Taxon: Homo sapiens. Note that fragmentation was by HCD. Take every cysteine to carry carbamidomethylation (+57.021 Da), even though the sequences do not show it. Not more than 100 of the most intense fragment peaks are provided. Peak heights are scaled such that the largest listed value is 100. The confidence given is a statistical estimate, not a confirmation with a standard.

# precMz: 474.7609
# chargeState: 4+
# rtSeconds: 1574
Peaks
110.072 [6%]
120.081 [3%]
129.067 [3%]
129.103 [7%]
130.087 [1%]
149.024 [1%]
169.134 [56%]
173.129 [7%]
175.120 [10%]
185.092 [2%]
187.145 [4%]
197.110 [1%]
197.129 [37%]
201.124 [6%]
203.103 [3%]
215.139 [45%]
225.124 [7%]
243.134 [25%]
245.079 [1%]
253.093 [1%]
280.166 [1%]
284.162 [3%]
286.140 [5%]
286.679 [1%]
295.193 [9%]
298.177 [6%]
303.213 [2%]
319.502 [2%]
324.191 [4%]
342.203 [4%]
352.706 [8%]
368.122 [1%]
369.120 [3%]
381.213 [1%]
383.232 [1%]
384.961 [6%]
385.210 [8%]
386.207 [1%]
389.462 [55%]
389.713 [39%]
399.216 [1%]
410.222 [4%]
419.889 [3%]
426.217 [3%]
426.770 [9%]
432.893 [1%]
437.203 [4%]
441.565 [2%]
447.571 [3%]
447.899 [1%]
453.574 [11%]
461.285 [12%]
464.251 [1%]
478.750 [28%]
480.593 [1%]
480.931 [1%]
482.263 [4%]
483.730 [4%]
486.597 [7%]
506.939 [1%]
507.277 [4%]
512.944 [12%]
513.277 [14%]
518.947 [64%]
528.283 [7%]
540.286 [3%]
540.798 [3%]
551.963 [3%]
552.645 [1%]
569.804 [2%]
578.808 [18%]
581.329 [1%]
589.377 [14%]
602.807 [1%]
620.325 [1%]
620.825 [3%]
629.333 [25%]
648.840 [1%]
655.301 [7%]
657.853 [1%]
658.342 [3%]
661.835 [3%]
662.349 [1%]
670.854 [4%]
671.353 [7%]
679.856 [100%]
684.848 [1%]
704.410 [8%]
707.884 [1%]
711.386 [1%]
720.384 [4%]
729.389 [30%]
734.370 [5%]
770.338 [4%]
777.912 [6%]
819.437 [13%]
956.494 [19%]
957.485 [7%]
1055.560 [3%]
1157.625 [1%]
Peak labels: 175.12 (y1 +R); 303.21 (y2 +K); 461.29 (y4 +GT); 589.38 (y5 +K); 295.19 (y5++); 197.13 (y5+++); 704.41 (y6 +D); 352.71 (y6++); 819.44 (y7 +D); 410.22 (y7++); 956.49 (y8 +H); 478.75 (y8++); 319.50 (y8+++); 1055.56 (y9 +V); 528.28 (y9++); 578.81 (y10++ +T); 386.21 (y10+++); 629.33 (y11++ +T); 419.89 (y11+++); 679.86 (y12++ +T); 453.57 (y12+++); 729.39 (y13++ +V); 486.60 (y13+++); 777.91 (y14++ +P); 518.95 (y14+++); 389.46 (y14++++); 551.96 (y15+++ +V); 243.13 (b2 +EI); 342.20 (b3 +V); 286.68 (y5-NH3++); 569.80 (y10-H2O++); 620.33 (y11-H2O++); 620.83 (y11-NH3++); 670.85 (y12-H2O++); 720.38 (y13-H2O++); 225.12 (b2-H2O); 324.19 (b3-H2O); 215.14 (a2); 173.13 (internal VT-CO); 185.09 (internal TT-H2O); 201.12 (internal VT); 203.10 (internal TT); 253.09 (internal HD); 280.17 (internal PVT-H2O); 298.18 (internal PVT); 368.12 (internal HDD); 110.07 (imm(H)); 389.71 (y14++++ isotope); 671.35 (y12-H2O++ isotope)
Interpretation: EIVPVTTTVHDDKGTKR
P(correct): 99%
Lower-ranked matches: -
Chemical formula: C81H138N24O28 | Theoretical neutral mass: 1895.0112 Da | From protein: 3-ketoacyl-CoA thiolase, peroxisomal (ACAA1, P09110)